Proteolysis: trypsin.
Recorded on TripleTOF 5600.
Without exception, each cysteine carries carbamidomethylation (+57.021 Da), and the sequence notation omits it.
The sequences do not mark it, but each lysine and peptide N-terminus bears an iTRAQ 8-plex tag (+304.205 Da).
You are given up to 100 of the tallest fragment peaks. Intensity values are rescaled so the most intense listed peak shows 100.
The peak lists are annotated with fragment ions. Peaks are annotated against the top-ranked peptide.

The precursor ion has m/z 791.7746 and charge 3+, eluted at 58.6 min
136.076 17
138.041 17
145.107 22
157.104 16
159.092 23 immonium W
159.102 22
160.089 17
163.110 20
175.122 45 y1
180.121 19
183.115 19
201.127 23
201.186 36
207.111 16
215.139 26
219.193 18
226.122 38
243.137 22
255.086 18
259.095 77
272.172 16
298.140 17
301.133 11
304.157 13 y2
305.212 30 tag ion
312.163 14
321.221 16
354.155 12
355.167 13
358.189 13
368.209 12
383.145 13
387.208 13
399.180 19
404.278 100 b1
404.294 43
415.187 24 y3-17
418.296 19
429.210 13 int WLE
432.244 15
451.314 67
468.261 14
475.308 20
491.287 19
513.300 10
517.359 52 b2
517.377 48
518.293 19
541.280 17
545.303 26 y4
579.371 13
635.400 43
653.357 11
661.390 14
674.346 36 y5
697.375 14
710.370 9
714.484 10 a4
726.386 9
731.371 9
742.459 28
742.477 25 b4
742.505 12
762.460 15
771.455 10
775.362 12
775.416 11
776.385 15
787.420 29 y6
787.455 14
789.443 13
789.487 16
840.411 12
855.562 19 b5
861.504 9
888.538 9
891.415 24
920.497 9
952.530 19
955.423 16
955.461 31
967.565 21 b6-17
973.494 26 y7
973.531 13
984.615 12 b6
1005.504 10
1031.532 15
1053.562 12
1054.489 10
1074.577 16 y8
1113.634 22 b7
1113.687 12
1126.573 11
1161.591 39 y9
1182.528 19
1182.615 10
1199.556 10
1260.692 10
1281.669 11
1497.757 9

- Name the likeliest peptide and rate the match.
    VLPQLEEVSTWLELQER: 99%